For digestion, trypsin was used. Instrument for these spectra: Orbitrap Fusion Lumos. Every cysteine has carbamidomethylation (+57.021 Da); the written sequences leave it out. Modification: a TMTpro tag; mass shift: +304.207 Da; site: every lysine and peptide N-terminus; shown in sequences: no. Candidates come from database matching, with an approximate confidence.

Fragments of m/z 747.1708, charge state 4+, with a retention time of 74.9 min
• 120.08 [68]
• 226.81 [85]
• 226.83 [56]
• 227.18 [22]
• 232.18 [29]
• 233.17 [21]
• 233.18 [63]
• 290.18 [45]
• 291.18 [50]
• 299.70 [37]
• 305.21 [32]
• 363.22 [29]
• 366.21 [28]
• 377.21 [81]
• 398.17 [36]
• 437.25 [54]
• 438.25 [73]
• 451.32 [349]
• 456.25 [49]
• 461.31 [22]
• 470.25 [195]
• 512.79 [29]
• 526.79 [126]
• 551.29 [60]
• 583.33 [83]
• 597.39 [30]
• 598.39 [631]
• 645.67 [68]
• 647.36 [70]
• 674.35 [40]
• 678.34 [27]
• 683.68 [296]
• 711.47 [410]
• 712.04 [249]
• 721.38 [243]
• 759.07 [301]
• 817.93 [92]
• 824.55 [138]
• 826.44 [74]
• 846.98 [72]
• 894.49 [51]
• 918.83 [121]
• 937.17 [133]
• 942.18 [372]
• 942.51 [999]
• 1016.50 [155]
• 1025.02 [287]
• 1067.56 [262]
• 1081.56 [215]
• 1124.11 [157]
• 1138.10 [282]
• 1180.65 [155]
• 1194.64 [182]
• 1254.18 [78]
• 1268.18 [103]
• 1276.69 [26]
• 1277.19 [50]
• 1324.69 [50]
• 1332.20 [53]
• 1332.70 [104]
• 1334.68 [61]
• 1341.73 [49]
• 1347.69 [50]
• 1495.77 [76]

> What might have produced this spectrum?
RYEGEIIQSDRPGENILLFK [0.99]

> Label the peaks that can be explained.
y1 +K at 451.32 | y2 +F at 598.39 | y2++ at 299.70 | y3 +L at 711.47 | y4 +L at 824.55 | y12++ at 846.98 | b1 +R at 461.31 | b3++ +YE at 377.21 | b5++ +GE at 470.25 | b6++ +I at 526.79 | b7++ +I at 583.33 | b8++ +Q at 647.36 | b10 +SD at 1495.77 | b11++ +R at 826.44 | b11+++ at 551.29 | b14+++ +PGE at 645.67 | b15++ +N at 1025.02 | b15+++ at 683.68 | b16++ +I at 1081.56 | b16+++ at 721.38 | b17++ +L at 1138.10 | b17+++ at 759.07 | b18++ +L at 1194.64 | b19++ +F at 1268.18 | y2-NH3++ at 291.18 | y19-H2O++ at 1254.18 | b8-NH3 at 1276.69 | b11-NH3++ at 817.93 | b15-NH3++ at 1016.50 | int II at 227.18 | int PGEN at 398.17 | imm. F at 120.08 | whole tag at 305.21